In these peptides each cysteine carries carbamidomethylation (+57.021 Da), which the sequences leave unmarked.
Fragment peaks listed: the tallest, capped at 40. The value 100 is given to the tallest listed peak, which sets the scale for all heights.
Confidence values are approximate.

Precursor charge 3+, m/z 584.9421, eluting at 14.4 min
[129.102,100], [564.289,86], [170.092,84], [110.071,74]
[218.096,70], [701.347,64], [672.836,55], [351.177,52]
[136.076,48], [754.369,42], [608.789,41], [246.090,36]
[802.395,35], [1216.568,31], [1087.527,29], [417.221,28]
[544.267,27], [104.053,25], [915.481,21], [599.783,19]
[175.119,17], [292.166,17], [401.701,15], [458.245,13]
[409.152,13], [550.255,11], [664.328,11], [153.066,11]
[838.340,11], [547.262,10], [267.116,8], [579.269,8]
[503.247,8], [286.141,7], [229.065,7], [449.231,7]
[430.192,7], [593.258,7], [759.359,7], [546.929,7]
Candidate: NMYKEGDLTHFNQR
Confidence: confident
PTMs: none
Molecular formula: C75H113N23O24S
Theoretical neutral mass: 1751.8050 Da
Cleavages seen: 11 of 13
Order not shown by the fragments: G6-D7, N12-Q13
Interpreted peaks:
  564.289 y4
  110.071 imm H
  218.096 a2
  701.347 y5
  672.836 y11++
  351.177 y5++
  136.076 imm Y
  754.369 y12++
  608.789 y10++
  246.090 b2
  802.395 y6
  1216.568 y10
  1087.527 y9
  417.221 y3
  544.267 y9++
  104.053 imm M
  915.481 y7
  599.783 y10-H2O++
  175.119 y1
  292.166 int(YK)
  401.701 y6++
  458.245 y7++
  409.152 b3
  664.328 y11-NH3++
  838.340 b7
  547.262 y4-NH3
  579.269 precursor-NH3+++
  503.247 y12+++
  286.141 int(GDL)
  229.065 b2-NH3
  430.192 int(KEGD)
  546.929 y13+++

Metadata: Digestion protease: trypsin. What were the spectra measured on? Orbitrap Exploris 480.